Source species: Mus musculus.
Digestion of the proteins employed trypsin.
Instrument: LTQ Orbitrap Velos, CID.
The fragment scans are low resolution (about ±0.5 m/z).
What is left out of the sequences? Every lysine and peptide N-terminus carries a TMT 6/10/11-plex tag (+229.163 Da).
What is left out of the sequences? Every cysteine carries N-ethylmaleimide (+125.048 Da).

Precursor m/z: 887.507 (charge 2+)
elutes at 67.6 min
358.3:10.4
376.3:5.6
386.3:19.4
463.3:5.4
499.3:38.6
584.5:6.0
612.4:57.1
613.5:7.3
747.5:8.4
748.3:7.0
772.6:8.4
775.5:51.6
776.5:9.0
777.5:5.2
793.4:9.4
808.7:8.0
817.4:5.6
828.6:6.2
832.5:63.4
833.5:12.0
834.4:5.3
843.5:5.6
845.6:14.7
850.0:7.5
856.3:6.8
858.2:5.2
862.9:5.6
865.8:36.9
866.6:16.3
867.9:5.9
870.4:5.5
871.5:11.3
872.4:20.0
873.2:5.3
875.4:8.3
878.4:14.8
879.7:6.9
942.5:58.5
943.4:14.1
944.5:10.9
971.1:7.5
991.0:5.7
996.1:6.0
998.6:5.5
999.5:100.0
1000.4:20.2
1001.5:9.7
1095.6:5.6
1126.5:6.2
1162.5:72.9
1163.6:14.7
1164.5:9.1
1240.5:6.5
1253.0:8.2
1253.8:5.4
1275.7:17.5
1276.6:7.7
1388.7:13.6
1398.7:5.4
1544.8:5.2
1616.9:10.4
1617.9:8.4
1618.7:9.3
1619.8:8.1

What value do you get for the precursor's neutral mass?
The m/z less the proton mass (1.00728), all multiplied by 2, is 1772.999 Da.

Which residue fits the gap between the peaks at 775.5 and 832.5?
Gap: 57.0 | Match: glycine (G) | Residue mass: 57.0

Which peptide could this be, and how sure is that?
  GVLLYGPPGCSK [0.99]

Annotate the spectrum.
[(376.3, "y1 +K"), (463.3, "y2 +S"), (748.3, "y4 +GC"), (845.6, "y5 +P"), (942.5, "y6 +P"), (999.5, "y7 +G"), (1162.5, "y8 +Y"), (1275.7, "y9 +L"), (1388.7, "y10 +L"), (386.3, "b2 +GV"), (499.3, "b3 +L"), (612.4, "b4 +L"), (775.5, "b5 +Y"), (832.5, "b6 +G"), (1398.7, "b11"), (584.5, "a4"), (747.5, "a5"), (998.6, "a8"), (358.3, "a2 or y1-H2O"), (878.4, "p-H2O(2+)"), (613.5, "b4 13C"), (776.5, "b5 13C"), (833.5, "b6 13C"), (943.4, "y6 13C"), (1000.4, "y7 13C"), (1163.6, "y8 13C"), (1276.6, "y9 13C")]

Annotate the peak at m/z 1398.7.
m/z 1398.7 represents b11, namely the first 11 residues (GVLLYGPPGCS), charge 1+.

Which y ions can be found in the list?
y1, y2, y4, y5, y6, y7, y8, y9 and y10.

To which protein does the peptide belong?
ATPase family gene 2 protein homolog A (Afg2a, Q3UMC0), residues 663 to 674.